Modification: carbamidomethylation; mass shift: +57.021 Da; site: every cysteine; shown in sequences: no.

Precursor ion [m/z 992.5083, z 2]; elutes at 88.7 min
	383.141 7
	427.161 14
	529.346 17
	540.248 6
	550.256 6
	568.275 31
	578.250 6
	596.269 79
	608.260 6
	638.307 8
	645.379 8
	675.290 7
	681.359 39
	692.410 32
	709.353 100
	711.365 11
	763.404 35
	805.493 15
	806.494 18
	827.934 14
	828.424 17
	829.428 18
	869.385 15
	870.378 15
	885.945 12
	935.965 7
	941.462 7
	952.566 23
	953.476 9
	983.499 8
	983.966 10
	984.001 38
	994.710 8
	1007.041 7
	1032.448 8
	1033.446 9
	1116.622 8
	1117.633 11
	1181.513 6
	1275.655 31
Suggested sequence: LTDEHICYFLYQILR
ID confidence: confident
Alternatives: none
Modified residues: only the fixed ones
Chemical formula: C92H138N22O25S
Theoretical neutral mass: 1982.9924 Da
Share of listed intensity explained: 69%
Cleavages seen: 10 of 14
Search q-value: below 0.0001
Observed mass: 1983.002 Da
Order not fixed by the main ion series: T2-D3, Q12-R15
Peaks accounted for: 529.346 -> y4, 568.275 -> a5, 596.269 -> b5, 681.359 -> a6, 692.410 -> y5, 709.353 -> b6, 763.404 -> y11++, 805.493 -> y6, 827.934 -> y12++, 869.385 -> b7, 935.965 -> y14++, 952.566 -> y7, 983.499 -> parent-H2O++, 984.001 -> parent-NH3++, 1032.448 -> b8, 1033.446 -> b8 isotope, 1275.655 -> y9

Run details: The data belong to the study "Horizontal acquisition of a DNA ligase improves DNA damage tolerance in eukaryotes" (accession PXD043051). Source organism: Adineta vaga. Experimental condition: material: whole animal soluble protein extract. enzyme=trypsin. Analysis was carried out on timsTOF Pro.